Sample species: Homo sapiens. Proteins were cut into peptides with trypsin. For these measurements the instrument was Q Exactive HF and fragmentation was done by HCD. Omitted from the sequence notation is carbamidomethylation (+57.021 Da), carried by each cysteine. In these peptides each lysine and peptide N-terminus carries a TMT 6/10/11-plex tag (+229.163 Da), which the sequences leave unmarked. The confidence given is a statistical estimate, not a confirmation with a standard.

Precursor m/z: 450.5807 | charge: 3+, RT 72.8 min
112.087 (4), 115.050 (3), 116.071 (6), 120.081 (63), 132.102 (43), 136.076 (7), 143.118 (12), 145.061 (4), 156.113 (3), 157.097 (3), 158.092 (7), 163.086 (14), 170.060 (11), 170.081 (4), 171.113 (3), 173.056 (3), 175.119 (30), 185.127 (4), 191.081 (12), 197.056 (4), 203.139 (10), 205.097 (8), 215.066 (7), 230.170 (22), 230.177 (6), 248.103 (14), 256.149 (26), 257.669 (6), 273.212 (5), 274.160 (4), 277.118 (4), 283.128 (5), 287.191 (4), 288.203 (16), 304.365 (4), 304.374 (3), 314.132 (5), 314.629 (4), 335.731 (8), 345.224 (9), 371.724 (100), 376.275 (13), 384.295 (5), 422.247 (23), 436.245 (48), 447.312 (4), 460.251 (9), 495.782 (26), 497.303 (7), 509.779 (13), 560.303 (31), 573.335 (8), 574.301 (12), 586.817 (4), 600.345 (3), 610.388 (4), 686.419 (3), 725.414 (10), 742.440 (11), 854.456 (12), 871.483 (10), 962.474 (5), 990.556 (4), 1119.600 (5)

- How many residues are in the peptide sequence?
  Length: 9 residues.

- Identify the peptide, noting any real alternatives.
  QRIDEFEAL
Assignment confidence: 0.99

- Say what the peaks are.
  b4(2+) 371.724
immonium F 120.081
b5(2+) 436.245
y1 132.102
cleaved tag 230.170
b6(2+) 509.779
b5-17 854.456
b7(2+) 574.301
b4 742.440
y2 203.139
b4-17 725.414
b5 871.483
b2-17 497.303
b2(2+) 257.669
immonium R-17 112.087
y2-18 185.127
b3-17 610.388
internal EF 277.118

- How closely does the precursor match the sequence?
  The calculated m/z comes out at 450.5803, for an error of +1.0 ppm.

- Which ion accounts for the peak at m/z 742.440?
  For m/z 742.440, the assignment is b4: the first 4 residues (QRID), charge 1+.